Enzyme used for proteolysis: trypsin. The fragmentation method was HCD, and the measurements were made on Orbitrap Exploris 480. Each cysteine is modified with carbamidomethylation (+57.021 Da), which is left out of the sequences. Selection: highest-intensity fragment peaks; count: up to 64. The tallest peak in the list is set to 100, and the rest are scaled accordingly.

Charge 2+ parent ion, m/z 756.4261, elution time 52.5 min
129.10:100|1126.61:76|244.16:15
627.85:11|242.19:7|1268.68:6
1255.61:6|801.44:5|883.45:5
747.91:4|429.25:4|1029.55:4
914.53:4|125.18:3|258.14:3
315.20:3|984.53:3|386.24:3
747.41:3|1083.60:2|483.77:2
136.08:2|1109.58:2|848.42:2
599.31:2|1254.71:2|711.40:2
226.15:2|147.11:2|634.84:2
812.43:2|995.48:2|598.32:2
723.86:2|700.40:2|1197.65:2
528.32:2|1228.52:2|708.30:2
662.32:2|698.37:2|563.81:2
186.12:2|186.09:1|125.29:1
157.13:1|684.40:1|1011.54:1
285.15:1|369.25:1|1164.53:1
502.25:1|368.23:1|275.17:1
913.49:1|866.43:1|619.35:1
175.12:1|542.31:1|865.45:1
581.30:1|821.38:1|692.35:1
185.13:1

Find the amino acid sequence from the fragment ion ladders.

Taking the precursor at m/z 756.4261 with its charge of 2+, we get a neutral mass of 1510.838 Da.

From a start of water plus a proton (19.018), the y ions read from the C-terminal end:
y1 147.11: +128.09 = K
y2 244.16: +97.05 = P
y3 315.20: +71.04 = A
y4 429.25: +114.05 = N
y5 528.32: +99.07 = V
y7 700.40: +172.08 = a gap, perhaps A + T
y8 801.44: +101.04 = T
y9 914.53: +113.09 = L/I
y10 1029.55: +115.02 = D
y11 1126.61: +97.06 = P
y12 1254.71: +128.10 = K
Beyond the last y ion, up to the whole peptide (MH+): 257.13 = a gap, perhaps A + W, or E + K, or R + T

b ions in order from the N-terminus, measured from a proton (1.007):
b(n) 258.14: +257.13 = a gap, perhaps A + W, or E + K, or R + T
b(n) 386.24: +128.10 = K
b(n) 598.32: +212.08 = a gap, perhaps D + P
b(n) 711.40: +113.08 = L/I
b(n) 913.49: +202.09 = a gap, perhaps A + M, or T + T
b(n) 984.53: +71.04 = A
b(n) 1083.60: +99.07 = V
b(n) 1197.65: +114.05 = N
b(n) 1268.68: +71.03 = A
From the final b ion to the whole peptide (MH+ minus water): 225.15 = a gap, perhaps K + P

b 913.49 plus y 700.40 differs from the neutral mass plus two protons by 101.04 = T

Putting the steps together: <gap 257.13>KPDLTTAVNAPK. This is not a full sequence. Any L could be I.

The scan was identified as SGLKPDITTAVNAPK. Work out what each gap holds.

SGL accounts for the 257.13 gap (calc. 257.138).
The peptide's calculated mass is 1510.836 Da.

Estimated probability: 99%
Peak identities:
y1 +K	147.11
y2 +P	244.16
y3 +A	315.20
y4 +N	429.25
y5 +V	528.32
y7 +TA	700.40
y8 +T	801.44
y9 +I	914.53
y10 +D	1029.55
y11 +P	1126.61
y11++	563.81
y12 +K	1254.71
y12++	627.85
y13++ +L	684.40
b3 +SGL	258.14
b4 +K	386.24
b6 +PD	598.32
b7 +I	711.40
b9 +TT	913.49
b10 +A	984.53
b11 +V	1083.60
b11++	542.31
b12 +N	1197.65
b13 +A	1268.68
b13++	634.84
y1-H2O	129.10
y2-H2O	226.15
y10-H2O	1011.54
y11-NH3	1109.58
y12-NH3++	619.35
b4-H2O	368.23
b6-NH3	581.30
b10-H2O++	483.77
parent-H2O++	747.41
parent-NH3++	747.91
internal NA	186.09
internal LK	242.19
internal AVN	285.15